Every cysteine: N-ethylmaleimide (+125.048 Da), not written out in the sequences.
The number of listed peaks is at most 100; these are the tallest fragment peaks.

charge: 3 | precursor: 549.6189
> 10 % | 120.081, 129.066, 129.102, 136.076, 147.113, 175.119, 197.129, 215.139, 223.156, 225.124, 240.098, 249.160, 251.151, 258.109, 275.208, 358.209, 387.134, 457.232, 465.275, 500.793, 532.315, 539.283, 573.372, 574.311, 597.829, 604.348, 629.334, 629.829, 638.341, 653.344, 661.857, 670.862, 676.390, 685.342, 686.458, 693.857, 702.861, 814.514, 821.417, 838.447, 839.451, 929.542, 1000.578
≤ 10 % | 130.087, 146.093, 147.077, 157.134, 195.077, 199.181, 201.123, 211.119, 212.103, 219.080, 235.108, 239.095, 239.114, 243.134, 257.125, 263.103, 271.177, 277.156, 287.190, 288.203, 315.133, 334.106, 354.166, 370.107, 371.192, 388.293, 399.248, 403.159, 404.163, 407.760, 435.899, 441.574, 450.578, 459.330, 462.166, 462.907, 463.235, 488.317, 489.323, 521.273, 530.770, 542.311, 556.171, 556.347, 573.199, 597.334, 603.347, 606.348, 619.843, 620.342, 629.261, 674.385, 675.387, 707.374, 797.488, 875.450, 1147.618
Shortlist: {"EIEQM(ox)ADQINAIKK": "99%"}
Modifications: oxidation on M5 | Theoretical neutral mass: 1645.8345 Da | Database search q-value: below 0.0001
Annotation: 129.102 (y1-H2O) | 130.087 (y1-NH3) | 147.113 (y1) | 215.139 (a2) | 225.124 (b2-H2O) | 243.134 (b2) | 275.208 (y2) | 287.190 (y5++) | 315.133 (internal ADQ) | 334.106 (internal M(ox)AD) | 354.166 (b3-H2O) | 371.192 (internal IEQ) | 388.293 (y3) | 399.248 (y7-NH3++) | 407.760 (y7++) | 459.330 (y4) | 462.166 (internal QM(ox)AD) | 465.275 (y8++) | 500.793 (y9++) | 542.311 (y10-CH4SO++) | 556.347 (y5-NH3) | 573.372 (y5) | 574.311 (y10++) | 629.261 (b5-H2O) | 629.334 (y11-H2O++) | 629.829 (y11-NH3++) | 638.341 (y11++) | 670.862 (y12-CH4SO++) | 686.458 (y6) | 693.857 (y12-H2O++) | 702.861 (y12++) | 797.488 (y7-NH3) | 814.514 (y7) | 929.542 (y8) | 1000.578 (y9) | 1147.618 (y10)
Likely interfering peptide: YLNSVYPNK, 2+, precursor 549.28. Ions: 277.156 (b2) | 358.209 (y3) | 521.273 (y4) | 620.342 (y5) | 707.374 (y6) | 821.417 (y7)

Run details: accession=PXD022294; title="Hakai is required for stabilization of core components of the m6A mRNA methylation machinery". This one is from Drosophila melanogaster. Digestion protease: trypsin. Precursors were fragmented using HCD; instrument: Q Exactive Plus.